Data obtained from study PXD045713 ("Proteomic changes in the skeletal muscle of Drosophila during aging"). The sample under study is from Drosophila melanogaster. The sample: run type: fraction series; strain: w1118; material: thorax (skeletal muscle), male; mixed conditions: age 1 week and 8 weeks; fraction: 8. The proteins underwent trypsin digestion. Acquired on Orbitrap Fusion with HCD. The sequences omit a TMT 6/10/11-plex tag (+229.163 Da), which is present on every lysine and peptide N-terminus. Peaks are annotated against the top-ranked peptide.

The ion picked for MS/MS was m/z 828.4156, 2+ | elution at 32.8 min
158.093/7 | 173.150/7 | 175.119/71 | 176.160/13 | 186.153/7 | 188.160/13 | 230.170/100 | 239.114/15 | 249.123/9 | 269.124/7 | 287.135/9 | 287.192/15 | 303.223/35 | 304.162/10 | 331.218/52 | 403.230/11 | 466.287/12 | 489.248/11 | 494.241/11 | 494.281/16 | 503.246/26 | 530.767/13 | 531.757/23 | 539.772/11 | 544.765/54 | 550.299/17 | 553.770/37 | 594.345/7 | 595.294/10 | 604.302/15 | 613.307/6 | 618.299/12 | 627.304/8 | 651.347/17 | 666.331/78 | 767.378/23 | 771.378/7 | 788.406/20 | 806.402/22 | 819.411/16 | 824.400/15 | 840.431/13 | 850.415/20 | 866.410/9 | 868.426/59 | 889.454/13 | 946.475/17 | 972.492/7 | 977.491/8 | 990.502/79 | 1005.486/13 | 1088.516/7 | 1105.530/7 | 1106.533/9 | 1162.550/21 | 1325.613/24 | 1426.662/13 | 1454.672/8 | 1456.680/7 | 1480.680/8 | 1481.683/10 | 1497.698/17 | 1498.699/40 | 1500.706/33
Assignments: 230.17 (tag ion), 990.50 (y8), 666.33 (b4), 175.12 (y1), 868.43 (b6), 544.77 (b8-H2O 2+), 331.22 (b1), 553.77 (b8 2+), 303.22 (a1), 503.25 (b7 2+), 1325.61 (y11), 767.38 (b5), 1162.55 (y10), 788.41 (y6), 850.42 (b6-H2O), 651.35 (y5), 550.30 (y4), 494.28 (b2), 819.41 (parent-H2O 2+), 239.11 (internal TH), 889.45 (y7), 840.43 (a6), 1005.49 (b7), 618.30 (b9-H2O 2+), 466.29 (a2), 494.24 (b7-H2O 2+), 403.23 (y3), 304.16 (y2), 1106.53 (b8), 287.14 (y2-NH3), 249.12 (internal TF), 977.49 (a7), 627.30 (b9 2+), 158.09 (y1-NH3), 1105.53 (y9), 771.38 (y6-NH3), 972.49 (y8-H2O), 1088.52 (b8-H2O)
Match: TYGDTTHTFVER
Conf.: secure, 99%
Modifications: only the fixed ones | Precursor error: +0.8 ppm | Intensity explained: 73% | Backbone bonds with an ion: 11 of 11 | From protein: 4-hydroxyphenylpyruvate dioxygenase (Hpd, Q9VPF3) | Protein positions: 138-149 | Species: Drosophila melanogaster | Observed mass: 1654.817 Da